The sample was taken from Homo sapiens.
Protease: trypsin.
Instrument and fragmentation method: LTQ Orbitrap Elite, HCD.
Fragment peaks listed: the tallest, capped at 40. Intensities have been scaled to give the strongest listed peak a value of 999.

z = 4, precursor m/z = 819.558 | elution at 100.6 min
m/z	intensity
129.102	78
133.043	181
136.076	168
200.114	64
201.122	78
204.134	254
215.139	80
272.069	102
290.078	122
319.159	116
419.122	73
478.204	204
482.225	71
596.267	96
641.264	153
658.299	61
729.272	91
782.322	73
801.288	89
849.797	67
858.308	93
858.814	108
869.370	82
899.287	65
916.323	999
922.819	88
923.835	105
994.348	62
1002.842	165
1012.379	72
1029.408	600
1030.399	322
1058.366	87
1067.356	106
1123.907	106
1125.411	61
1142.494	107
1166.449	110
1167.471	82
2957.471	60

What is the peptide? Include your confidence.
  [Carbamyl]-RYDYC[Carbamidomethyl]DILEC[Carbamidomethyl]EEEC[Carbamidomethyl]MHC[Carbamidomethyl]SGENYDGK - fairly high

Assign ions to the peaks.
mz,ion
916.323,b6
1029.408,b7
204.134,y2
478.204,b3
133.043,imm(C(cam))
136.076,imm(Y)
1002.842,y16++
641.264,b4
290.078,int EC[Carbamidomethyl]
319.159,y3
1166.449,y10
858.814,y14++ isotope
1142.494,b8
1067.356,y17++
1123.907,b16++
272.069,int EC[Carbamidomethyl]-H2O
596.267,y5
858.308,y14++
729.272,y12++
801.288,b5
922.819,y15++
1058.366,y17-H2O++
869.370,y8
129.102,y1-H2O
782.322,y7
419.122,int EC[Carbamidomethyl]E
1012.379,b7-NH3
482.225,y4
849.797,y14-NH3++
899.287,b6-NH3
200.114,b1
994.348,y16-NH3++

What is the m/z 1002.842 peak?
At m/z 1002.842 the ion is y16++, which denotes the last 16 residues (CEEECMHCSGENYDGK), charge 2+.

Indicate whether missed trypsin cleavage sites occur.
The enzyme failed to cut after R1, giving a count of 1.

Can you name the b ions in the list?
b1, b3, b4, b5, b6, b7, b8 and b16.